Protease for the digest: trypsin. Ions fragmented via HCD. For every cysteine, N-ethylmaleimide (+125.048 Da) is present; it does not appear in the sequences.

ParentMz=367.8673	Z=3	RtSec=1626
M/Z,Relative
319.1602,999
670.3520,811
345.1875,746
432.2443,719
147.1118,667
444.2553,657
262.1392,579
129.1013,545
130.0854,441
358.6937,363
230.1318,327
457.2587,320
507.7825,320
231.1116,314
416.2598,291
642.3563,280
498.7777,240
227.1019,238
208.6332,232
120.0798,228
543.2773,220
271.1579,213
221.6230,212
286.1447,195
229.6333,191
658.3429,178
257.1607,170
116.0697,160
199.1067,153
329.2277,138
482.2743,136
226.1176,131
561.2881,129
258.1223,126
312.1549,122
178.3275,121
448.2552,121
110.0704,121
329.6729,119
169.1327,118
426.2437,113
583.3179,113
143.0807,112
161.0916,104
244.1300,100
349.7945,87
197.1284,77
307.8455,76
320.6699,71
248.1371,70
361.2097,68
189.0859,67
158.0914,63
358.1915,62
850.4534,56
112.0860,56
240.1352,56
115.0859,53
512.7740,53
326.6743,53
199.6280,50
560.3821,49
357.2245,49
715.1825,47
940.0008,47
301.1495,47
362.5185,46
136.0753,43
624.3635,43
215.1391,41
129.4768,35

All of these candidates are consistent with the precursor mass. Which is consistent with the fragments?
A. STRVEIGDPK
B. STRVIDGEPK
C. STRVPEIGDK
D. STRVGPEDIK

It is C, STRVPEIGDK.

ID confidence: 0.99
Fragment ions: 319.1602 [y3], 670.3520 [b6], 345.1875 [b3], 432.2443 [y4], 147.1118 [y1], 444.2553 [b4], 262.1392 [y2], 129.1013 [y1-H2O], 130.0854 [y1-NH3], 457.2587 [y8^2], 507.7825 [y9^2], 416.2598 [a4], 642.3563 [a6], 498.7777 [y9-H2O^2], 227.1019 [internal PE], 543.2773 [y5-H2O], 271.1579 [b5^2], 658.3429 [y6], 199.1067 [internal PE-CO], 482.2743 [internal RVPE], 561.2881 [y5], 448.2552 [y8-H2O^2], 329.6729 [y6^2], 169.1327 [internal VP-CO], 426.2437 [b4-H2O], 161.0916 [a2], 244.1300 [y2-H2O], 197.1284 [internal VP], 320.6699 [y6-H2O^2], 189.0859 [b2], 112.0860 [Imm-R-NH3], 326.6743 [b6-H2O^2], 357.2245 [internal TRV], 301.1495 [y3-H2O]